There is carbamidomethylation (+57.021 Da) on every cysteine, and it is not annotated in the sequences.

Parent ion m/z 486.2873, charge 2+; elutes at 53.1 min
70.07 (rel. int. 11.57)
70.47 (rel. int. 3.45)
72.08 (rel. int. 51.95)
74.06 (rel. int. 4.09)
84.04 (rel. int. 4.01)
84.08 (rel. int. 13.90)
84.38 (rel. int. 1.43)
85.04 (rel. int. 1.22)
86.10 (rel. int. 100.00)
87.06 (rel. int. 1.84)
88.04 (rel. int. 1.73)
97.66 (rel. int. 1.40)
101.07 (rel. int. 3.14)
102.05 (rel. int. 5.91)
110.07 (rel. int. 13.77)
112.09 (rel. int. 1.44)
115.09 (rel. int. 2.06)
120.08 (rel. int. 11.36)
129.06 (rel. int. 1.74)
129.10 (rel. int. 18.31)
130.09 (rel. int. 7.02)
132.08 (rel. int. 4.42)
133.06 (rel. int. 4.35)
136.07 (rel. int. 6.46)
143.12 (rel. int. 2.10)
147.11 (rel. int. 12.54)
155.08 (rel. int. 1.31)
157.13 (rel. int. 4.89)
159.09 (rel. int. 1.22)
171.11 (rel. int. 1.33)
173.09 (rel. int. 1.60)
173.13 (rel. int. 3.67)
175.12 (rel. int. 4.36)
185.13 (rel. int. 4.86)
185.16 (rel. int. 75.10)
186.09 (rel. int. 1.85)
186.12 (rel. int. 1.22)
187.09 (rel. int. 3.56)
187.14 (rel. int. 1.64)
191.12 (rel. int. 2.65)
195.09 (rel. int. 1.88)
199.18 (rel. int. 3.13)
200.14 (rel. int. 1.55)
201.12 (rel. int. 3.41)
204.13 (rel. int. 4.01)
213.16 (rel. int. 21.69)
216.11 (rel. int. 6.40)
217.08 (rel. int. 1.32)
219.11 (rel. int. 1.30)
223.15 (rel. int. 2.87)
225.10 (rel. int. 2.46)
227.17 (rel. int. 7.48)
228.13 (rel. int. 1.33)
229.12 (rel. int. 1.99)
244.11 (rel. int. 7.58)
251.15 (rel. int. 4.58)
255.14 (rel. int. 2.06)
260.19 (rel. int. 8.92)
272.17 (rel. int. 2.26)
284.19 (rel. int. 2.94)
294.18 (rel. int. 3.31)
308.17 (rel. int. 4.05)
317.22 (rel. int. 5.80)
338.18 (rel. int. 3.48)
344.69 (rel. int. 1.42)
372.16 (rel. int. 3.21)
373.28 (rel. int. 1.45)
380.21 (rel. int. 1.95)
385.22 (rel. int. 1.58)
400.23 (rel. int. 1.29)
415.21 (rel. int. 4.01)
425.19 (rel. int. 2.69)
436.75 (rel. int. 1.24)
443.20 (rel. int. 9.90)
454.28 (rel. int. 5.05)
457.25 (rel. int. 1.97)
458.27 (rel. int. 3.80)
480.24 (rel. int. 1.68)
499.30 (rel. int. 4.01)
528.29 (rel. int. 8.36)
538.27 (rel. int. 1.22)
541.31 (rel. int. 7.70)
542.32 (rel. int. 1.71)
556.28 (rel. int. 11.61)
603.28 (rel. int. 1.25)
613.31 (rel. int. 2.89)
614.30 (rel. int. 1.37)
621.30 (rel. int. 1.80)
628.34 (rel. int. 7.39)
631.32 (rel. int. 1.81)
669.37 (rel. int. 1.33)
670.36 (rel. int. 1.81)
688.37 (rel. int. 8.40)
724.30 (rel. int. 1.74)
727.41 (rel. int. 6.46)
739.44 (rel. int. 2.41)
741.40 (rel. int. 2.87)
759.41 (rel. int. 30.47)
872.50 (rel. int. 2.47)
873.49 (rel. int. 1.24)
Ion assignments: V immonium 72.08 | K-17 immonium 84.08 | L/I immonium 86.10 | H immonium 110.07 | F immonium 120.08 | y1-18 129.10 | y1-17 130.09 | int. LG-28 143.12 | y1 147.11 | int. IA-28 157.13 | int. LG 171.11 | int. IA 185.13 | a2 185.16 | y2-18 186.12 | int. AF-28 191.12 | y2 204.13 | b2 213.16 | int. AF 219.11 | int. HL-28 223.15 | int. SH 225.10 | int. HL 251.15 | b3 284.19 | int. HLG 308.17 | y3 317.22 | int. SHL 338.18 | y6^2 344.69 | int. FSH 372.16 | y7^2 380.21 | y8^2 436.75 | int. AFSH 443.20 | y4 454.28 | y5 541.31 | y6-18 670.36 | y6 688.37 | y7-18 741.40 | y7 759.41 | y8 872.50
Possible peptides:
1. VIAFSHLGK (0.99)
PTMs: none; Precursor mass error: +0.0 ppm; Matched intensity: 69%; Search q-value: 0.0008; Neutral mass: 970.560 Da

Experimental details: Protease for the digest: trypsin. The peptide ions were fragmented by HCD; the mass spectrometer was Q Exactive Plus.